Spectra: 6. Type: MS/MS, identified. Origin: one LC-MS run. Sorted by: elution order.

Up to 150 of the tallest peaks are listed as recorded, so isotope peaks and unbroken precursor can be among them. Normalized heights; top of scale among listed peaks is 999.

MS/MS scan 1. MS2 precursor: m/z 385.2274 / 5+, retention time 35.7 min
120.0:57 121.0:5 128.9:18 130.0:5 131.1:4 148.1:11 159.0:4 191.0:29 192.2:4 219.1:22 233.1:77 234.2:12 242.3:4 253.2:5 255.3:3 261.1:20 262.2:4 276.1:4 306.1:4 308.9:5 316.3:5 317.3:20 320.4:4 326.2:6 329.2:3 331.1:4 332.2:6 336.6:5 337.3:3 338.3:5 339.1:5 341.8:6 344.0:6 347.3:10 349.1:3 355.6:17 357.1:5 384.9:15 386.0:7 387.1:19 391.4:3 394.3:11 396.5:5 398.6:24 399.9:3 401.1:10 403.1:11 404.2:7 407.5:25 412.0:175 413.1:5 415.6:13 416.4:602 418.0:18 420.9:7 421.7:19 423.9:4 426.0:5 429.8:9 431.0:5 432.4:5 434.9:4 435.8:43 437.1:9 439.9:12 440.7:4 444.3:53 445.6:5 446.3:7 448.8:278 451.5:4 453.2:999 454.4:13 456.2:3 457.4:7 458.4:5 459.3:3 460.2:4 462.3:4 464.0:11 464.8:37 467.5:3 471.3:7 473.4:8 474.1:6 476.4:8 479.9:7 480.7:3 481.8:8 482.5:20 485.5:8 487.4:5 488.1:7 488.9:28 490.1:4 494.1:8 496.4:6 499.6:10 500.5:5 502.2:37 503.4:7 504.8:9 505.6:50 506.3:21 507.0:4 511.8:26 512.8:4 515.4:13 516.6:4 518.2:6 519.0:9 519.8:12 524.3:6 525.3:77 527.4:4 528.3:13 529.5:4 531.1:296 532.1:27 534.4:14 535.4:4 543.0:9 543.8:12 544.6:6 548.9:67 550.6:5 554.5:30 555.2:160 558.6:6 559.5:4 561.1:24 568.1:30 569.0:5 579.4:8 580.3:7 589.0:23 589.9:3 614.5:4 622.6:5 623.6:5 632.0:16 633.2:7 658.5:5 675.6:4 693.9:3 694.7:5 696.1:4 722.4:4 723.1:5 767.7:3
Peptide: LFASLKKSASQKKSAAKE
Confidence: firm, 99%
Mass error: +0.5 ppm; Cleavages seen: 5 of 17; Protein's organism: Schizosaccharomyces pombe; Precursor neutral mass: 1921.101 Da
Matched peaks: 120.0 F immonium | 233.1 a2 | 261.1 b2 | 317.3 y6^2+ | 488.9 y9^2+ | 531.1 y15^3+ | 568.1 y11^2+

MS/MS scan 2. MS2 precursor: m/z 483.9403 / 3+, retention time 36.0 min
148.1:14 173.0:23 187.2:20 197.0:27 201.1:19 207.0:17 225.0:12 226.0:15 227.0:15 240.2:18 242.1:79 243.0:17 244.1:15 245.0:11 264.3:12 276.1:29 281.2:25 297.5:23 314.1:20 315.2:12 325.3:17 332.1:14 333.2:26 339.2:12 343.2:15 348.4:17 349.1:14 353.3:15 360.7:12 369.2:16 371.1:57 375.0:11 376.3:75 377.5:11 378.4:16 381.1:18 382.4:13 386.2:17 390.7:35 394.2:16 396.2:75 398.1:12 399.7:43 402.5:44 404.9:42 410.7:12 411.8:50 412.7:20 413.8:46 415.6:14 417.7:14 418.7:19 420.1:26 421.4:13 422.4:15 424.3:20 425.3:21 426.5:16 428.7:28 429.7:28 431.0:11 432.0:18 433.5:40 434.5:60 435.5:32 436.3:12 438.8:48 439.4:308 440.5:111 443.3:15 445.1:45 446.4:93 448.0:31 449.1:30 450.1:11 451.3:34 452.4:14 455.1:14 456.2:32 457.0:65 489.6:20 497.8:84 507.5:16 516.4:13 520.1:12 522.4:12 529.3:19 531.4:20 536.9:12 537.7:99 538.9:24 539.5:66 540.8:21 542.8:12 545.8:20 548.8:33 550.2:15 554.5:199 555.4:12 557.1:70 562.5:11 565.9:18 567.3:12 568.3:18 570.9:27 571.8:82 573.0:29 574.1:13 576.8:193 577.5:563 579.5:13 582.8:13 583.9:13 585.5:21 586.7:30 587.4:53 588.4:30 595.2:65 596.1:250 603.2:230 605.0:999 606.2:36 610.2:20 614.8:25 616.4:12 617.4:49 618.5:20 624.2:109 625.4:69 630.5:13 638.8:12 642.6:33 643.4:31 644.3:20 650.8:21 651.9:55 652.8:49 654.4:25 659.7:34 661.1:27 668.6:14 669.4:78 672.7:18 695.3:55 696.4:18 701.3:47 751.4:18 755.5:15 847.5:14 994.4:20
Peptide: LKTLGNKAYGQKE
Confidence: firm, 99%
Mass error: +0.2 ppm; Cleavages seen: 7 of 12; Protein's organism: Schizosaccharomyces pombe; Precursor neutral mass: 1448.799 Da
Matched peaks: 242.1 b2 | 276.1 y2 | 439.4 b4-NH3 | 440.5 b4-NH3 M+1 | 446.4 y12^3+ | 456.2 b4 | 497.8 y9^2+ | 554.5 y10^2+ | 596.1 y11-H2O^2+ or y11-NH3^2+ | 605.0 y11^2+ | 624.2 y5 | 695.3 y6 | 696.4 y6 M+1 | 994.4 y9

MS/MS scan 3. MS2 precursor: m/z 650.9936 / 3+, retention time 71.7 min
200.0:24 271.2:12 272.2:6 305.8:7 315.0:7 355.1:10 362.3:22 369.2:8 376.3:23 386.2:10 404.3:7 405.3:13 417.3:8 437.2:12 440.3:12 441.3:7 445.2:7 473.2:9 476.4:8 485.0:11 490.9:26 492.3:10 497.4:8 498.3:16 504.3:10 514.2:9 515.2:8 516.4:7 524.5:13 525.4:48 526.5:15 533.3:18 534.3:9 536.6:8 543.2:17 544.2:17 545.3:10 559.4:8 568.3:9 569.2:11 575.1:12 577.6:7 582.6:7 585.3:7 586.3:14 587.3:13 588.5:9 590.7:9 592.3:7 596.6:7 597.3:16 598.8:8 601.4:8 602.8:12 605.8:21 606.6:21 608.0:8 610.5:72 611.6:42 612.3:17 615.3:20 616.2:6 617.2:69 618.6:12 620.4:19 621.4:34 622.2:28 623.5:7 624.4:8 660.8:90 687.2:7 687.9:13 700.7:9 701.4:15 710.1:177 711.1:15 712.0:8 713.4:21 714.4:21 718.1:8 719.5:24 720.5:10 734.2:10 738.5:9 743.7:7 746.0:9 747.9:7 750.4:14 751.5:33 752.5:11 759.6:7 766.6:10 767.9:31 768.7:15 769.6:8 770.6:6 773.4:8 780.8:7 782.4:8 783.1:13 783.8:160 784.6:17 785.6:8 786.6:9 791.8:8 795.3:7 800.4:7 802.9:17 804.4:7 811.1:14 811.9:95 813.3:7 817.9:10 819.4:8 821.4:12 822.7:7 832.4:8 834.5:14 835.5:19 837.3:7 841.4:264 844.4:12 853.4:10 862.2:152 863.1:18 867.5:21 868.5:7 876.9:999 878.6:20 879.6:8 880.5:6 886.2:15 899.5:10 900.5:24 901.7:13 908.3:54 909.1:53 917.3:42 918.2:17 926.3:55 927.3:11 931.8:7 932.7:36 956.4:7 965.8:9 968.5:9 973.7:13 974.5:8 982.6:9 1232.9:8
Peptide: AQADFVSPTSIDVSEKKE
Confidence: firm, 99%
Mass error: +0.4 ppm; Cleavages seen: 5 of 17; Protein's organism: Schizosaccharomyces pombe; Precursor neutral mass: 1949.959 Da
Matched peaks: 200.0 b2 | 660.8 y12^2+ | 710.1 y13^2+ or b14^2+ | 783.8 y14^2+ | 841.4 y15^2+ | 867.5 y16-H2O^2+ | 876.9 y16^2+ | 900.5 b9-NH3 | 917.3 b9 | 918.2 b9 M+1

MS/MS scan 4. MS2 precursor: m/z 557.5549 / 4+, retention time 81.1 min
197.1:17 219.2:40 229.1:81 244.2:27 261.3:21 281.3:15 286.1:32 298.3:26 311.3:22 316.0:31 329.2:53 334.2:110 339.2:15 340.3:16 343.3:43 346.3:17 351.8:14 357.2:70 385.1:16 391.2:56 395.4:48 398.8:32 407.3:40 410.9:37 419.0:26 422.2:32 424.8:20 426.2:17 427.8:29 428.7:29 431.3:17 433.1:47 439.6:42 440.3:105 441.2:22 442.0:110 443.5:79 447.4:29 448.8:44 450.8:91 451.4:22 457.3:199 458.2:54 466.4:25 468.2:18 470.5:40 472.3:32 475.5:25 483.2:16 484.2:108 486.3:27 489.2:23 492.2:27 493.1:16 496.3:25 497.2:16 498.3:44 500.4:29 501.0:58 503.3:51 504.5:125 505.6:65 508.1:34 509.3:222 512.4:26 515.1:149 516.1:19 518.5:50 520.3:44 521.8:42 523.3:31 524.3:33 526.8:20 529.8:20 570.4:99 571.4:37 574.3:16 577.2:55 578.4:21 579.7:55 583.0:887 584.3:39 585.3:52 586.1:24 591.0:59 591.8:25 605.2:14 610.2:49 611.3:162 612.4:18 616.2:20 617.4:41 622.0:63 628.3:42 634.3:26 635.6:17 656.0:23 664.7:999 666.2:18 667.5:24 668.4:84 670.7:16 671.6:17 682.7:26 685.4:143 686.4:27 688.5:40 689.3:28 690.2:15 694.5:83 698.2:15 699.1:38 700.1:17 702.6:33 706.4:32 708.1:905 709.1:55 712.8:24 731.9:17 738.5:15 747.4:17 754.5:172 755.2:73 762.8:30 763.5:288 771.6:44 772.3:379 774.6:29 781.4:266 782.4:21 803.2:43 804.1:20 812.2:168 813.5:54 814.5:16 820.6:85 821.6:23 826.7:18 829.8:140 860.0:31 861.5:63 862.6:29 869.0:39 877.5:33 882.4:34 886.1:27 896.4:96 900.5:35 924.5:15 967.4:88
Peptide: KSIQLDQSYGVSSKFKGILE
Confidence: firm, 99%
Mass error: +0.4 ppm; Cleavages seen: 8 of 19; Protein's organism: Schizosaccharomyces pombe; Precursor neutral mass: 2226.190 Da
Matched peaks: 229.1 b4^2+ | 329.2 b3 | 440.3 b4-NH3 | 441.2 b4-NH3 M+1 | 450.8 b8^2+ | 457.3 b4 | 458.2 b4 M+1 | 515.1 y14^3+ | 570.4 b5 | 571.4 b5 M+1 | 583.0 y11^2+ | 664.7 y12^2+ | 668.4 b6-NH3 | 685.4 b6 | 686.4 b6 M+1 | 706.4 y6 | 708.1 y13^2+ | 772.3 y14^2+ | 813.5 b7 | 814.5 b7 M+1 | 820.6 y15-H2O^2+ | 829.8 y15^2+ | 900.5 b8

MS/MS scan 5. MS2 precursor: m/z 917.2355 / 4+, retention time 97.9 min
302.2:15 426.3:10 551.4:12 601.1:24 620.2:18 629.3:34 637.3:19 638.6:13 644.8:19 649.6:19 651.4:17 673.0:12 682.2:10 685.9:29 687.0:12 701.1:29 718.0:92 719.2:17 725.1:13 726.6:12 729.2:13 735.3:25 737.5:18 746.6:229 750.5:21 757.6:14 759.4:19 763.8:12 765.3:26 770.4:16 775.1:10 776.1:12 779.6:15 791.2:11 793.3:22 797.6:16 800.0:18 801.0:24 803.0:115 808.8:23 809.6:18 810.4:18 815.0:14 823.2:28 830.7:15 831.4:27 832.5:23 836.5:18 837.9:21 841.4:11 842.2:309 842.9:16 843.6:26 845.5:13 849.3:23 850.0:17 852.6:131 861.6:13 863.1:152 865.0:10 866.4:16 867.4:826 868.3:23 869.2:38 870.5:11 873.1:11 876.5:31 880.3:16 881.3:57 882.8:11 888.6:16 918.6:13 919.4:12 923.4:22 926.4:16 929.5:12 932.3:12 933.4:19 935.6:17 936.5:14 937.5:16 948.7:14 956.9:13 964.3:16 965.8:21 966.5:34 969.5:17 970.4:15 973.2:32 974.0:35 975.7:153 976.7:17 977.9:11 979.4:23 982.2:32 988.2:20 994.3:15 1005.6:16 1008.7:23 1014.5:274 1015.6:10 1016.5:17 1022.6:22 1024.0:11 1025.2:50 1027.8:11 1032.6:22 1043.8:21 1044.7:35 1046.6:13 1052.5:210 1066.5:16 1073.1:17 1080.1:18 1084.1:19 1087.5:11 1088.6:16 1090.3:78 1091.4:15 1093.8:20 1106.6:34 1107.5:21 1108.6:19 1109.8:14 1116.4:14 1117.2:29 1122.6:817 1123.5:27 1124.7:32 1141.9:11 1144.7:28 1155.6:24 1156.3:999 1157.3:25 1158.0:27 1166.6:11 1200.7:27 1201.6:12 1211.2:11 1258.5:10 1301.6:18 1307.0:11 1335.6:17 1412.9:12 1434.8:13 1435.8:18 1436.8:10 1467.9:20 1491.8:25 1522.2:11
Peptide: TVTPINPTNQPYKYVFVVIGPAGSGKTTMAKAVSE
Confidence: firm, 99%
Mass error: -1.2 ppm; Cleavages seen: 13 of 34; Protein's organism: Schizosaccharomyces pombe; Precursor neutral mass: 3664.913 Da
Matched peaks: 718.0 y15^2+ | 735.3 y7 | 746.6 y16^2+ | 803.0 y17^2+ | 852.6 y18^2+ | 867.4 y25^3+ | 975.7 y20^2+ | 1014.5 y29^3+ | 1025.2 y21^2+ | 1052.5 y30^3+ | 1106.6 y22^2+ | 1122.6 y11 | 1123.5 y11 M+1 | 1156.3 y33^3+ or b21-H2O^2+ | 1200.7 b22^2+ | 1491.8 y16

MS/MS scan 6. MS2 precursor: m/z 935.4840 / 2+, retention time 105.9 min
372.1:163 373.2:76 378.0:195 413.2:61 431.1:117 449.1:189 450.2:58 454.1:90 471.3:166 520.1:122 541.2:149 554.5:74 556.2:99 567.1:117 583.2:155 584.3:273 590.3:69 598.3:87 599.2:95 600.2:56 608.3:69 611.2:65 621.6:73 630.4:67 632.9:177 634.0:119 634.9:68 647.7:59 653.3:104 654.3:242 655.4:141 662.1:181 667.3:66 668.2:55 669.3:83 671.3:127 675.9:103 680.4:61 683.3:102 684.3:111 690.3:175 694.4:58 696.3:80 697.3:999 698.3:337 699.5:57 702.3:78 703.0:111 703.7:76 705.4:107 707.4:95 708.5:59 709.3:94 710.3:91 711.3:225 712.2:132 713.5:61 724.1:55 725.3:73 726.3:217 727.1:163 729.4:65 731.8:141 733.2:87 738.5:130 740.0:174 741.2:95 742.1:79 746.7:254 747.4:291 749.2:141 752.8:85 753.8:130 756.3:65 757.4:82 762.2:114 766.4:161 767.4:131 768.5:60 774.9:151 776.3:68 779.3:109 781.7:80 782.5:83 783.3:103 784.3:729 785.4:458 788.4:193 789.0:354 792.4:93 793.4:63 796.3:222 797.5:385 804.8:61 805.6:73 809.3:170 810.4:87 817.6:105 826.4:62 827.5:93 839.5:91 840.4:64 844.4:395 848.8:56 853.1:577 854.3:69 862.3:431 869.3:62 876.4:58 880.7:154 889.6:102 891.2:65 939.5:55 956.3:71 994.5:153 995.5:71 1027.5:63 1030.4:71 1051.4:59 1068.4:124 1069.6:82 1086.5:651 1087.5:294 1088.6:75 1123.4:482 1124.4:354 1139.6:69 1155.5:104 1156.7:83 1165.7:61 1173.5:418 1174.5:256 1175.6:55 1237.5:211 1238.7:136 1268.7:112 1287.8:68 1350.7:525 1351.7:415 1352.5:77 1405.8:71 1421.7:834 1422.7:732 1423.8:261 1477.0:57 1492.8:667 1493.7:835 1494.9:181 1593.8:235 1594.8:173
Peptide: YAHVLLSPLENLAATEE
Confidence: firm, 99%
Mass error: +0.8 ppm; Cleavages seen: 12 of 16; Protein's organism: Schizosaccharomyces pombe; Precursor neutral mass: 1868.953 Da
Matched peaks: 372.1 b3 | 378.0 y3 | 431.1 y4-H2O | 449.1 y4 | 450.2 y4 M+1 | 471.3 b4 | 520.1 y5 | 556.2 a5 | 584.3 b5 | 669.3 a6 | 697.3 b6 | 698.3 b6 M+1 | 766.4 b7-H2O | 784.3 b7 | 785.4 b7 M+1 | 797.5 b15^2+ | 876.4 y8 | 994.5 b9 | 995.5 b9 M+1 | 1068.4 y10-H2O | 1069.6 y10-H2O M+1 | 1086.5 y10 | 1087.5 y10 M+1 | 1123.4 b10 | 1124.4 b10 M+1 | 1155.5 y11-H2O | 1173.5 y11 | 1174.5 y11 M+1 | 1237.5 b11 | 1238.7 b11 M+1 | 1350.7 b12 | 1351.7 b12 M+1 | 1421.7 b13 | 1422.7 b13 M+1 | 1492.8 b14 | 1593.8 b15 | 1594.8 b15 M+1

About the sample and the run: Derived from Schizosaccharomyces pombe OY26. Recorded for this sample: strain: oy26; material: whole cell lysate; extract: in-gel digest with GluC. The enzyme used for digestion was Glu-C. For these measurements the instrument was LTQ Orbitrap Elite and fragmentation was done by CID. Fragment masses are of low resolution, good to about 0.5 m/z.